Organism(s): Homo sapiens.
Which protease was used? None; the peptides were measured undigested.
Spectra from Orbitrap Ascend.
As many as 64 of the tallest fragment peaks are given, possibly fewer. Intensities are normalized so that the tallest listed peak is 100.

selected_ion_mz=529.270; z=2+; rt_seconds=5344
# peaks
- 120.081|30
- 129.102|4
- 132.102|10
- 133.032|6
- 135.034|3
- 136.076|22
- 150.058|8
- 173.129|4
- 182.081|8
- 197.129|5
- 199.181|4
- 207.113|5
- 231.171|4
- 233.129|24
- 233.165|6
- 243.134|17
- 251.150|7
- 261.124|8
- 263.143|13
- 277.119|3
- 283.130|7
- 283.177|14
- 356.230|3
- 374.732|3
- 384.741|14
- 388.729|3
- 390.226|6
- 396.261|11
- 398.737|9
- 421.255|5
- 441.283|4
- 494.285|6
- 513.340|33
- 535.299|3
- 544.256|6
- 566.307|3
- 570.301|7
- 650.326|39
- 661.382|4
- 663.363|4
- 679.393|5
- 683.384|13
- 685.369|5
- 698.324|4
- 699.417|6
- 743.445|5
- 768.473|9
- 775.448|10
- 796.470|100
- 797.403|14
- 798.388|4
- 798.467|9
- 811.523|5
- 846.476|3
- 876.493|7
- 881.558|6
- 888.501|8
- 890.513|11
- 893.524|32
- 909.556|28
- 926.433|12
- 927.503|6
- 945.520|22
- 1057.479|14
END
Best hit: HLAVNDFEL (99%)
Calculated monoisotopic mass: 1056.5240 Da; Intensity explained: 19%; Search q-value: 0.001; Source protein: Peptidyl-prolyl cis-trans isomerase FKBP4 (FKBP4, Q02790); Taxon: Homo sapiens; Order not shown by the fragments: H1-L2, A3-V4
Assigned peaks:
b6 650.326
Imm-F 120.081
y2-H2O 243.134
b7 797.403
b8 926.433
y1 132.102
b2 251.150
b4 421.255
b5 535.299
Another precursor seems to contribute: YPPWPGKIV, charge 2, m/z 528.80; its peaks: y2 231.171, b2 261.124, y5 513.340, b4 544.256, y6 699.417, y7 796.470, y8 893.524